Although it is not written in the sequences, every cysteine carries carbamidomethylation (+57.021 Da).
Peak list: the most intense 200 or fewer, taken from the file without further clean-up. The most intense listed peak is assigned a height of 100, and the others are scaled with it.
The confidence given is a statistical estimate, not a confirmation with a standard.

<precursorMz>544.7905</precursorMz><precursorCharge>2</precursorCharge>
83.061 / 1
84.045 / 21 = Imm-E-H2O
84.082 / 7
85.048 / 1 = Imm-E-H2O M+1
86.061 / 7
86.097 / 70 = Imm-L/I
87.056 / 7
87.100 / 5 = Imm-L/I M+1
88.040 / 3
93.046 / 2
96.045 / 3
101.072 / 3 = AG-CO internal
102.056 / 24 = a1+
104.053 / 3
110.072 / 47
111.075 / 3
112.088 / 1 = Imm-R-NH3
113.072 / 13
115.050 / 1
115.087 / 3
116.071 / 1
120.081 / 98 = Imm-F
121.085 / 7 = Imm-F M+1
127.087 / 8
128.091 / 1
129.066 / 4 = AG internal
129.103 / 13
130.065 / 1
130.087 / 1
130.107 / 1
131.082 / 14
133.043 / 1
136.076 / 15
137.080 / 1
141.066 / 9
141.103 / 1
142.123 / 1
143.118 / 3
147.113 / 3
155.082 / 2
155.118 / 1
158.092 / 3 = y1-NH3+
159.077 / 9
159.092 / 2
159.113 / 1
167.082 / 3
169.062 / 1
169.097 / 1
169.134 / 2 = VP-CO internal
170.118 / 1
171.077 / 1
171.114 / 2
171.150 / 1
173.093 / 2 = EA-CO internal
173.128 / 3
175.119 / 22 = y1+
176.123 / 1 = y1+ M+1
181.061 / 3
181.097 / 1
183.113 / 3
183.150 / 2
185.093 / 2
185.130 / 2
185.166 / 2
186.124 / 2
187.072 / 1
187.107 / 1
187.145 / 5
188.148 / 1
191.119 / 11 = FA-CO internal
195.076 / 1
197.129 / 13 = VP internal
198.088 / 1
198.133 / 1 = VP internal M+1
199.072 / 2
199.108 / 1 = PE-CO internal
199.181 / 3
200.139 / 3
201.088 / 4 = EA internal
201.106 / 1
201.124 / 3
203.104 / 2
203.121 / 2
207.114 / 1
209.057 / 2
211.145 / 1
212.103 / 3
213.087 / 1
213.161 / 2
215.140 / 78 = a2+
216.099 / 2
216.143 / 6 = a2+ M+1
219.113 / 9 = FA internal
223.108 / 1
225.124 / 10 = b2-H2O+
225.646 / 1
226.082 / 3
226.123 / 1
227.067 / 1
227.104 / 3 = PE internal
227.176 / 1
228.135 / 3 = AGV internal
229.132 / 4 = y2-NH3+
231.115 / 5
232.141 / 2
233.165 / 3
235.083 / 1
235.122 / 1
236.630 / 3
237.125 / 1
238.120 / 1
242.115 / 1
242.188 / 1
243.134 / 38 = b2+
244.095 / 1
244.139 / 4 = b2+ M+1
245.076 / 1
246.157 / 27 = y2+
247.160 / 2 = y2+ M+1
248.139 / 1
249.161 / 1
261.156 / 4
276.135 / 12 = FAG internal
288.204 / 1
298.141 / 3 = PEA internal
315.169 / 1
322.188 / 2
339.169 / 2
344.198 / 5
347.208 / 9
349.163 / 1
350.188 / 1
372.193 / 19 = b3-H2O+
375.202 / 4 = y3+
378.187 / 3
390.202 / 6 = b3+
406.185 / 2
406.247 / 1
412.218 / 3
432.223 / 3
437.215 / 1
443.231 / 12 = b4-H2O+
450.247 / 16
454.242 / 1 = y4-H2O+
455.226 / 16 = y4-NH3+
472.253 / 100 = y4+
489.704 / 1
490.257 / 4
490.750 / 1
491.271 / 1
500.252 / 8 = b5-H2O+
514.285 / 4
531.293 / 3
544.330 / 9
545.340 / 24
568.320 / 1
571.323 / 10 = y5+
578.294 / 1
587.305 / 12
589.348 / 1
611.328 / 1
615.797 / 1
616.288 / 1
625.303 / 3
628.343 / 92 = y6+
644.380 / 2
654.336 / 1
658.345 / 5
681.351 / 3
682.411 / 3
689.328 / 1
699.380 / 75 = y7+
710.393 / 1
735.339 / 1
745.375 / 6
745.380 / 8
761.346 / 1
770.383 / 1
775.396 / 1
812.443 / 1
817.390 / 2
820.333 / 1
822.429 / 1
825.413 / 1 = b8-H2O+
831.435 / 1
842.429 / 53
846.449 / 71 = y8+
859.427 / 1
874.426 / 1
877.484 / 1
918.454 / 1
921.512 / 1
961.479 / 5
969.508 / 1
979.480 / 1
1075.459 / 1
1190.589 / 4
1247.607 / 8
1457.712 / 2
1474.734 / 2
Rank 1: ELFAGVPEAR (99%)
Chemical formula: C49H77N13O15; Precursor mass error: +0.2 ppm; Intensity explained: 63%; Cleavages seen: 8 of 9; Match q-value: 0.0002; Protein's organism: Enterobacter cloacae; Observed mass: 1087.566 Da

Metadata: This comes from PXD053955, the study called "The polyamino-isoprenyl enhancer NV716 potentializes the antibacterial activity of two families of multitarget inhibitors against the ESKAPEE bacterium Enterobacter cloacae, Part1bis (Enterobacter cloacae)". The sample originates from Enterobacter cloacae. Sample conditions: strain: ATCC 23355; material: cell lysate; extract: streptavidin enrichment of click-labelled proteins. Enzymatic digestion was performed using trypsin. Measurements were performed with Q Exactive Plus as the instrument. Fragment peaks have been charge-reduced to 1+ wherever their charge could be determined.